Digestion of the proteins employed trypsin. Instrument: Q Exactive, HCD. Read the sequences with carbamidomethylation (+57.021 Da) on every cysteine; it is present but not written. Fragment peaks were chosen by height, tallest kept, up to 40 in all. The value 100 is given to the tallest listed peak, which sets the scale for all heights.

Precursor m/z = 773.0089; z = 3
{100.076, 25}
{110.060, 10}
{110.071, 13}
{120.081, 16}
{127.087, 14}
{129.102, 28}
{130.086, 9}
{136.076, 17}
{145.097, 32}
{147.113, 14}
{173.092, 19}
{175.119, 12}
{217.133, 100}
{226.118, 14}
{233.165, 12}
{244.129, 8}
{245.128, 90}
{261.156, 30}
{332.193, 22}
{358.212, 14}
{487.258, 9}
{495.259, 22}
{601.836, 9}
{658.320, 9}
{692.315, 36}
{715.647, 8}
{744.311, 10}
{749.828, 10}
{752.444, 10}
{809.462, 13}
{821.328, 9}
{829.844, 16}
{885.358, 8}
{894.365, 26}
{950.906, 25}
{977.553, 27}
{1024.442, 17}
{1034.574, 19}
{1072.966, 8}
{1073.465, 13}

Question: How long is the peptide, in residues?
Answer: A total of 20 residues.

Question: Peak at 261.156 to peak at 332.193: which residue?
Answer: The match is alanine (A): gap 71.037, residue mass 71.037.

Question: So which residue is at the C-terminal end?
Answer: K (lysine).

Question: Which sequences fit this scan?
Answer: ATPFIECN(deam)GGRGTCHYYANK [0.98]

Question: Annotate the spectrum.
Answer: Imm-H (110.071), Imm-F (120.081), y1-H2O (129.102), y1-NH3 (130.086), Imm-Y (136.076), a2 (145.097), y1 (147.113), b2 (173.092), int PF-CO (217.133), y2-NH3 (244.129), int PF (245.128), y2 (261.156), y3 (332.193), int PFI (358.212), int PFIE (487.258), y4 (495.259), y5 (658.320), y12^2 (692.315), y18^3 (715.647), y13^2 (749.828), y14-NH3^2 (821.328), y14^2 (829.844), y15-H2O^2 (885.358), y15^2 (894.365), y16^2 (950.906), y17^2 (1024.442), y18^2 (1072.966), y18^2 M+1 (1073.465)